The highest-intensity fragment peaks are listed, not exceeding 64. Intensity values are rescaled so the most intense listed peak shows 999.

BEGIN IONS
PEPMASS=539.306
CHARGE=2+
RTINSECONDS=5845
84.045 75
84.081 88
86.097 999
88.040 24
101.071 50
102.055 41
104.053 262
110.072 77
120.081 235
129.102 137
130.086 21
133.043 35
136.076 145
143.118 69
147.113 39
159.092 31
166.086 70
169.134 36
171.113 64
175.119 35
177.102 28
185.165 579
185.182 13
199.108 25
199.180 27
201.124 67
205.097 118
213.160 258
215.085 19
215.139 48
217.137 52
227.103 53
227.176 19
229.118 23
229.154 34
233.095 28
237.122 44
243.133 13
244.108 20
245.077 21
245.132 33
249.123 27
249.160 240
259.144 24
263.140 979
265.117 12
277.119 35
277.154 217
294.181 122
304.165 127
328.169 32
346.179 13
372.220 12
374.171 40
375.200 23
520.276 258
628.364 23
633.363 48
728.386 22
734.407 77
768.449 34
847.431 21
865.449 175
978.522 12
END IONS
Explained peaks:
  147.113 y1
  294.181 y2
  520.276 y4
  633.363 y5
  734.407 y6
  865.449 y7
  213.160 b2
  129.102 y1-H2O
  130.086 y1-NH3
  277.154 y2-NH3
  847.431 y7-H2O
  185.165 a2
  199.108 int. PE-CO
  215.085 int. MT-H2O
  215.139 int. TL
  217.137 int. LM-CO
  227.103 int. PE
  233.095 int. MT
  245.132 int. LM
  249.123 int. EF-CO
  277.119 int. EF
  328.169 int. LMT-H2O
  346.179 int. LMT
  374.171 int. PEF
  84.045 E-H2O immonium
  84.081 K-NH3 immonium
  86.097 L/I immonium
  102.055 E immonium
  104.053 M immonium
  120.081 F immonium
Peptide call: VLMTLPEFK 0.99
Molecular formula: C51H84N10O13S; Matched intensity: 61%; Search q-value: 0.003; Source protein: Ubiquitin carboxyl-terminal hydrolase (NEMVEDRAFT_v1g78936, A7REZ3); Position in protein: 317-325; Taxon: Nematostella vectensis; Specificity: one end was not made by the enzyme; Order not shown by the fragments: V1-L2, P6-E7

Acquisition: The origin of the sample is Nematostella vectensis. Peptides were generated by digestion with trypsin. Measured on Q Exactive (HCD).